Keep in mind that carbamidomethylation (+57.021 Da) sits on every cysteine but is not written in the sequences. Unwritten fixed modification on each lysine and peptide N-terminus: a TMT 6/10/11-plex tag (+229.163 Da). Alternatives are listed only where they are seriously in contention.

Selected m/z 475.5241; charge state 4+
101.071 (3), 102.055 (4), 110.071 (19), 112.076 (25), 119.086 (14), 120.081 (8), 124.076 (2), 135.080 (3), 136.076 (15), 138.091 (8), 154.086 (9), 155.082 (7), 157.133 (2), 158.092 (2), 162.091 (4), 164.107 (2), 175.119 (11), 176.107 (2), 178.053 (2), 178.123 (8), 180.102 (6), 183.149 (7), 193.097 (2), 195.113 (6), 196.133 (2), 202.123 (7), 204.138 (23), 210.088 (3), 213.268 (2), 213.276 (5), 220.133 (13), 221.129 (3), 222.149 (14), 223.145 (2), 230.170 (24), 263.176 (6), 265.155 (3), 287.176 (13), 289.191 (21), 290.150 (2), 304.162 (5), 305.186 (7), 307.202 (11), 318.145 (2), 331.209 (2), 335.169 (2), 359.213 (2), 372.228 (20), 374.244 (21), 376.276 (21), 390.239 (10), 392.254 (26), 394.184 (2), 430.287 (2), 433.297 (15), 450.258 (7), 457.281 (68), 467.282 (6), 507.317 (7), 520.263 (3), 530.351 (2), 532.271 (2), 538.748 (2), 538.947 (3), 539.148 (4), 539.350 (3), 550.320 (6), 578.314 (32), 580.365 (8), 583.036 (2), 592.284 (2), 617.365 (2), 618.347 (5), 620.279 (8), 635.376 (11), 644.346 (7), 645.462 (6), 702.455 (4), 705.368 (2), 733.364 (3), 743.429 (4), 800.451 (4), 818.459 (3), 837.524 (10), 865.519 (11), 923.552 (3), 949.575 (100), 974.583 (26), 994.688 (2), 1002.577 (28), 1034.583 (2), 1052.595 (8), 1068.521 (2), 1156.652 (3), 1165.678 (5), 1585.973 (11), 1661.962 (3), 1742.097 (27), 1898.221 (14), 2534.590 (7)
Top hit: DKYHPGYFGK (secure, 99%)
Monoisotopic mass: 1898.0659 Da
Error: +0.7 ppm
Matched intensity: 22%
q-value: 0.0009
Source protein: Large ribosomal subunit protein uL15 (RPL27A, P46776)
Position in protein: 46-55
Protein's organism: Homo sapiens
Peptide ends: one end was not made by the enzyme
Ions assigned:
b4	1002.577
a4	974.583
intact tag	230.170
y1	376.276
Imm-H	110.071
Imm-Y	136.076
y2	433.297
b3	865.519
a3	837.524
y3	580.365
Imm-F	120.081
b5 2+	550.320
b2	702.455
y5	800.451
y4	743.429
b6	1156.652

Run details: The sample was prepared from Homo sapiens. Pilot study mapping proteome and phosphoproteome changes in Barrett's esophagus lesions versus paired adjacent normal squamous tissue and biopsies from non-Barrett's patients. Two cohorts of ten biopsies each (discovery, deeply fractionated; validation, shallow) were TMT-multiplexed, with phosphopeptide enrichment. Experimental condition: material: esophageal biopsy; multiplexed: Barrett's esophagus, paired adjacent normal and non-Barrett's control biopsies. The protease used was trypsin. Instrument of acquisition: Q Exactive HF-X. Fragment peaks have been charge-reduced to 1+ wherever their charge could be determined.